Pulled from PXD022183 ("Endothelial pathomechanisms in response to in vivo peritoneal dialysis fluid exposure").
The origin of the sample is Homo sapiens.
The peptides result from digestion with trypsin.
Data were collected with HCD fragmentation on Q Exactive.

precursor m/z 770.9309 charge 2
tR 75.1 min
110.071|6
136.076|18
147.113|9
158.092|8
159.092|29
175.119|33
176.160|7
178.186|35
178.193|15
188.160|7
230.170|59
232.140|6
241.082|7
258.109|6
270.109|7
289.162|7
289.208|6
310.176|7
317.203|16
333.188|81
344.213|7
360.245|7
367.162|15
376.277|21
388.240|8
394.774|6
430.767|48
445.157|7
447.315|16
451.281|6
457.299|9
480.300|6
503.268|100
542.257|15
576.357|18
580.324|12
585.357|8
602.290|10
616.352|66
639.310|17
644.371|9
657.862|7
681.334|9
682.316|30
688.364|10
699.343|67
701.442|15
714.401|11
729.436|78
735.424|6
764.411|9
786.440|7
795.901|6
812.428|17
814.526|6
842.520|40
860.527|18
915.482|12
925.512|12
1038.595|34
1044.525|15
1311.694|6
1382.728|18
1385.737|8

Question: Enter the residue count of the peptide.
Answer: 13 residues long.

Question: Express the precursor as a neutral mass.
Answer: Computed: 1539.847 Da. Method: (m/z − 1.00728) × 2.

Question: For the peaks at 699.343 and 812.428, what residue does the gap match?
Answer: Here the gap is 113.085, a match for leucine or isoleucine (L/I) with its residue mass of 113.084.

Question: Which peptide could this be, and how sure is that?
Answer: [+229.1629]-SADLLLPPGDTGR 99%

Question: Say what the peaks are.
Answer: 158.092 [y1-NH3], 175.119 [y1], 230.170 [cleaved tag], 232.140 [y2], 270.109 [internal PGD], 289.208 [a1], 317.203 [b1], 333.188 [y3], 360.245 [a2], 367.162 [internal PPGD], 388.240 [b2], 503.268 [b3], 602.290 [y6], 616.352 [b4], 681.334 [y7-H2O], 682.316 [y7-NH3], 699.343 [y7], 701.442 [a5], 729.436 [b5], 812.428 [y8], 814.526 [a6], 842.520 [b6], 925.512 [y9], 1038.595 [y10]

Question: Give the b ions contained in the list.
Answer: b1, b2, b3, b4, b5 and b6.

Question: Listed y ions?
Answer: y1, y2, y3, y6, y7, y8, y9 and y10.